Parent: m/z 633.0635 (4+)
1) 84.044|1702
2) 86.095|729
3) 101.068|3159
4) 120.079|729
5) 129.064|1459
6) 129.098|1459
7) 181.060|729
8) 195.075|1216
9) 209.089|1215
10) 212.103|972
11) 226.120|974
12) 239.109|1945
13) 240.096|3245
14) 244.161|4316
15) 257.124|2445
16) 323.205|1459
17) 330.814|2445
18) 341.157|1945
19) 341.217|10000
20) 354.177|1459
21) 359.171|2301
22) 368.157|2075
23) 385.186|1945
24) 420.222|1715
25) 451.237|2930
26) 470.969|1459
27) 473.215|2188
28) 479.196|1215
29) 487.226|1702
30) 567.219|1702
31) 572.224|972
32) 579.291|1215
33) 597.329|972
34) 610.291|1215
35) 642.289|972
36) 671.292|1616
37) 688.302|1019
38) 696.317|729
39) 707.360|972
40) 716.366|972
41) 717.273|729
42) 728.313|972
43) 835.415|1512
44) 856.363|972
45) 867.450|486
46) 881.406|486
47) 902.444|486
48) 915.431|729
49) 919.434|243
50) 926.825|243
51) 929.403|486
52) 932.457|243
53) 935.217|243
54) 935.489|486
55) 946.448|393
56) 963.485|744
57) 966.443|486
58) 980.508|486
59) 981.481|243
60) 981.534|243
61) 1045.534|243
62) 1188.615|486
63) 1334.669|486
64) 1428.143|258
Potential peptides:
#1 NPFNQSGQQPPPQQQQQQQPPK (90%)
Modifications: none
Chemical formula: C108H165N35O36
Monoisotopic mass: 2528.2156 Da
Precursor mass error: +3.7 ppm
Intensity explained: 54%
Measured neutral mass: 2528.225 Da
Order not shown by the fragments: N1-P2, Q5-S6, G7-P10, P12-Q14, P21-K22
Fragment assignments: {"341.217": "y3", "244.161": "y2", "101.068": "immonium Q", "359.171": "b3", "473.215": "b4", "341.157": "b3-H2O", "385.186": "QQQ internal", "420.222": "QPPP internal", "84.044": "immonium Q-NH3", "487.226": "PFNQ internal", "671.292": "b6-NH3", "323.205": "y3-H2O", "354.177": "QQP internal", "195.075": "b2-NH3", "579.291": "PPQQQ internal", "610.291": "PQQQQ internal", "688.302": "b6", "212.103": "b2", "597.329": "y5", "716.366": "y12++", "728.313": "b7-NH3", "856.363": "b8-NH3", "120.079": "immonium F", "1334.669": "y11", "981.534": "y8"}

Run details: Peptides were generated by digestion with trypsin.